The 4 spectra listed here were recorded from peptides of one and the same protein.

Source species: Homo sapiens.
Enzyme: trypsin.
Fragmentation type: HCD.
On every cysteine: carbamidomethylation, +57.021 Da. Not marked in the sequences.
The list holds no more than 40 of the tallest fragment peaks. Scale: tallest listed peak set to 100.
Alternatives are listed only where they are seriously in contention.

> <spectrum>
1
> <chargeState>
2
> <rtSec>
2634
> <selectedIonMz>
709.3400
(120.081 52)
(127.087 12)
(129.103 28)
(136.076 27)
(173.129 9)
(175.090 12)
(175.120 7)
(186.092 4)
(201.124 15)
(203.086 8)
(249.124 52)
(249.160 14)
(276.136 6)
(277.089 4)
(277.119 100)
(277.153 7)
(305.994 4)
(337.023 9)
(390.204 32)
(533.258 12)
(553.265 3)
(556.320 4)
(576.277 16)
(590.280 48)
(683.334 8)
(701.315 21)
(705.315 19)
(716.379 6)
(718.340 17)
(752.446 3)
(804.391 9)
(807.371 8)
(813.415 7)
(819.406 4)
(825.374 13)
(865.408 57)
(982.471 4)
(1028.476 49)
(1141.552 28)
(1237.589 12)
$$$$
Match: FELYFQGPSSN(+0.98)K (prob. 0.99)
Peak annotations:
- 533.258: y5
- 590.280: y6
- 718.340: y7
- 865.408: y8
- 1028.476: y9
- 1141.552: y10
- 277.119: b2
- 390.204: b3
- 553.265: b4
- 982.471: b8
- 129.103: y1-H2O
- 701.315: y7-NH3
- 249.124: a2
- 249.160: int LY-CO
- 276.136: int FQ
- 277.153: int LY
- 120.081: imm. F
- 136.076: imm. Y

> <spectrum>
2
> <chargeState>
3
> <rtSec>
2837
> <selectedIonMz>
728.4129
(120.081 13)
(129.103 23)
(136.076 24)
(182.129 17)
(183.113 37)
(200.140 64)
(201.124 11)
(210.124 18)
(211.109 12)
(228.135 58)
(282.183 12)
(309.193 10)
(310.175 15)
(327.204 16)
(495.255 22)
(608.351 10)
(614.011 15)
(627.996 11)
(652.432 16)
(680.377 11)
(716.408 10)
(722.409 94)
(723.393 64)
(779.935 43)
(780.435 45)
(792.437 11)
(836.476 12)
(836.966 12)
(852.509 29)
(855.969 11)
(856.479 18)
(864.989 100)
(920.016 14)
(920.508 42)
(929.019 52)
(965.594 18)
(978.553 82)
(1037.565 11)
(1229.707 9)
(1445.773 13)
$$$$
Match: QVVQGLLSETYLEAHRIVK (prob. 0.99)
Peak annotations:
- 652.432: y5
- 852.509: y7
- 965.594: y8
- 1229.707: y10
- 1445.773: y12
- 723.393: y12^2+
- 779.935: y13^2+
- 836.476: y14^2+
- 864.989: y15^2+
- 929.019: y16^2+
- 978.553: y17^2+
- 228.135: b2
- 327.204: b3
- 129.103: y1-H2O
- 856.479: y15-NH3^2+
- 920.016: y16-H2O^2+
- 920.508: y16-NH3^2+
- 210.124: b2-H2O
- 211.109: b2-NH3
- 309.193: b3-H2O
- 310.175: b3-NH3
- 495.255: b5-NH3
- 1037.565: b10-H2O
- 200.140: a2
- 722.409: precursor-H2O^3+
- 183.113: int LS-H2O
- 201.124: int LS
- 136.076: imm. Y
- 780.435: y13^2+ 13C

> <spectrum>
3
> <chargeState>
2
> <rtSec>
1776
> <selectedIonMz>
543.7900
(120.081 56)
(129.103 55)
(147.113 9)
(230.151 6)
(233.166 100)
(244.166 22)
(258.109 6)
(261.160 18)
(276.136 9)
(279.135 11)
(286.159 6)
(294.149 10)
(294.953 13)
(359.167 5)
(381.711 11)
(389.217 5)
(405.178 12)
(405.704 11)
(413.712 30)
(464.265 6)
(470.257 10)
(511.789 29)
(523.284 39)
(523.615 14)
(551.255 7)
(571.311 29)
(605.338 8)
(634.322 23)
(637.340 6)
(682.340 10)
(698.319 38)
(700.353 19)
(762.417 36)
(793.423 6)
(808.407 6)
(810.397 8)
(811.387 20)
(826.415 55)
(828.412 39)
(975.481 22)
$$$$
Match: FIKFQEM(+15.99)K (prob. 0.99)
Peak annotations:
- 147.113: y1
- 294.149: y2
- 551.255: y4
- 698.319: y5
- 826.415: y6
- 413.712: y6^2+
- 470.257: y7^2+
- 261.160: b2
- 793.423: b6
- 129.103: y1-H2O
- 230.151: y2-CH4SO
- 276.136: y2-H2O
- 405.178: y3-H2O
- 634.322: y5-CH4SO
- 762.417: y6-CH4SO
- 808.407: y6-H2O
- 381.711: y6-CH4SO^2+
- 233.166: a2
- 511.789: precursor-CH4SO^2+
- 258.109: int QE
- 120.081: imm. F
Apparently also in the isolation window: IFQEPTEPK [z=2] - y2 244.166, b3 389.217, y5 571.311, y6 700.353, y7 828.412, y8 975.481

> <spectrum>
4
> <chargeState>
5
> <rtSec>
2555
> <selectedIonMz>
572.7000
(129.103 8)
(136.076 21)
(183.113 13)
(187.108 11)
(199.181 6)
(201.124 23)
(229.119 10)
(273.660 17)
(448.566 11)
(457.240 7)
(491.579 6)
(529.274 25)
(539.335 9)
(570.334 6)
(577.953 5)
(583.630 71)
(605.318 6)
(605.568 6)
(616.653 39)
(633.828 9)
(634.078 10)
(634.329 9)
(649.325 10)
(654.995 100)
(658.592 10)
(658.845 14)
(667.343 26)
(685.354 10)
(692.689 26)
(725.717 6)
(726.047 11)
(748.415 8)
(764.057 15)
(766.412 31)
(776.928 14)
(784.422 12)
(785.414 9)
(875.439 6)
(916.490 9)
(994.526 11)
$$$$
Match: EVVNKDVLDVYIEHRLMMEQRSR (prob. 0.99)
Peak annotations:
- 273.660: y4^2+
- 448.566: y10^3+
- 491.579: y11^3+
- 529.274: y12^3+
- 583.630: y13^3+
- 616.653: y14^3+
- 654.995: y15^3+
- 692.689: y16^3+
- 725.717: y17^3+
- 764.057: y18^3+
- 229.119: b2
- 685.354: b6
- 784.422: b7
- 667.343: b6-H2O
- 766.412: b7-H2O
- 994.526: b9-H2O
- 201.124: a2
- 457.240: int VNKD
- 136.076: imm. Y
- 726.047: y17^3+ 13C

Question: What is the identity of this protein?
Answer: DNA replication licensing factor MCM7 (MCM7, P33993).

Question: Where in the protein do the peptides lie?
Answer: EVVNKDVLDVYIEHRLMMEQRSR (92-114), FELYFQGPSSNK (134-145), FIKFQEMK (229-236), QVVQGLLSETYLEAHRIVK (287-305).

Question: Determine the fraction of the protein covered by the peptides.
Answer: 62/719 residues (9%).